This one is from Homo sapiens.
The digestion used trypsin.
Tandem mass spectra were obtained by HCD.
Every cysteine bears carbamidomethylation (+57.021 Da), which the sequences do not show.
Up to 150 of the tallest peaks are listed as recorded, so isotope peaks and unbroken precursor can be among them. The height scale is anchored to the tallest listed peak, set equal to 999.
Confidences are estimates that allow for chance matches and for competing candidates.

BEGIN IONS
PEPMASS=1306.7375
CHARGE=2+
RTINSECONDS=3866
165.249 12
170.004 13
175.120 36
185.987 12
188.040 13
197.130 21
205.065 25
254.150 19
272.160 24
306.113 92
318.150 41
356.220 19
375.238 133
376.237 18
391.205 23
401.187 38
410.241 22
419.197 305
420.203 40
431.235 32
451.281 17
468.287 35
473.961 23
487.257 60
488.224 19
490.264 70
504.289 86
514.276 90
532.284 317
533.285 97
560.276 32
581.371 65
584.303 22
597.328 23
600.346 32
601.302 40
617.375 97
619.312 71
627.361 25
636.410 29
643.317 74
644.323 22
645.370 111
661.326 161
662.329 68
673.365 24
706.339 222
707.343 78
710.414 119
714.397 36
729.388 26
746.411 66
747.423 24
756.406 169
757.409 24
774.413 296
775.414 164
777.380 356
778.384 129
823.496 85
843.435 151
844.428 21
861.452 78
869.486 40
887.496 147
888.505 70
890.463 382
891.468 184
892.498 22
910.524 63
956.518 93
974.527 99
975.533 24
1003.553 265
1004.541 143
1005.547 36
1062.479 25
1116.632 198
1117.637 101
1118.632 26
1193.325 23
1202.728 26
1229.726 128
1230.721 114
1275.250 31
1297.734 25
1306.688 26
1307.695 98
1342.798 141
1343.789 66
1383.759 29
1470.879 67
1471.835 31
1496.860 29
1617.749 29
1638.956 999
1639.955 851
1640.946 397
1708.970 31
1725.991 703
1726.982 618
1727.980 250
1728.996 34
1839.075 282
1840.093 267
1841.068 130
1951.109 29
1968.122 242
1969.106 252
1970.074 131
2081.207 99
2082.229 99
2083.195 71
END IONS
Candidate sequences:
1. ITGM(+15.99)LLELSPAQLLLLLASEDSLR [near certain, 99%]
Modified residues: oxidation on M4 | Chemical formula: C116H202N28O37S | Calculated mass: 2611.4506 Da | Protein: E3 ubiquitin-protein ligase UBR5 (UBR5, O95071) | Position in protein: 2416-2439 | Organism: Homo sapiens | Precursor neutral mass: 2611.460 Da
Labelled peaks: {"175.120": "y1 +R", "375.238": "y3 +SL", "490.264": "y4 +D", "619.312": "y5 +E", "706.339": "y6 +S", "777.380": "y7 +A", "890.463": "y8 +L", "1003.553": "y9 +L", "1116.632": "y10 +L", "1229.726": "y11 +L", "1342.798": "y12 +L", "1470.879": "y13 +Q", "1638.956": "y15 +PA", "1725.991": "y16 +S", "1839.075": "y17 +L", "1968.122": "y18 +E", "2081.207": "y19 +L", "272.160": "b3 +ITG", "419.197": "b4 +M(+15.99)", "532.284": "b5 +L", "645.370": "b6 +L", "774.413": "b7 +E", "887.496": "b8 +L", "974.527": "b9 +S", "1383.759": "b13", "1496.860": "b14 +L", "601.302": "y5-H2O", "1708.970": "y16-NH3", "1951.109": "y18-NH3", "197.130": "b2-H2O", "254.150": "b3-H2O", "401.187": "b4-H2O", "468.287": "b5-CH4SO", "514.276": "b5-H2O", "581.371": "b6-CH4SO", "627.361": "b6-H2O", "710.414": "b7-CH4SO", "756.406": "b7-H2O", "823.496": "b8-CH4SO", "869.486": "b8-H2O", "956.518": "b9-H2O", "391.205": "a4", "504.289": "a5", "617.375": "a6", "1297.734": "p-H2O++", "205.065": "internal GM(+15.99)", "306.113": "internal TGM(+15.99)", "318.150": "internal GM(+15.99)L", "356.220": "internal LLE", "410.241": "internal PAQL", "431.235": "internal GM(+15.99)LL", "636.410": "internal PAQLLL", "420.203": "b4 M+1", "533.285": "b5 M+1", "707.343": "y6 M+1", "757.409": "b7-H2O M+1", "775.414": "b7 M+1", "778.384": "y7 M+1", "888.505": "b8 M+1", "891.468": "y8 M+1", "975.533": "b9 M+1", "1117.637": "y10 M+1", "1118.632": "y10 M+2", "1230.721": "y11 M+1", "1639.955": "y15 M+1", "1640.946": "y15 M+2", "1726.982": "y16 M+1", "1727.980": "y16 M+2", "1728.996": "y16 M+3", "1840.093": "y17 M+1"}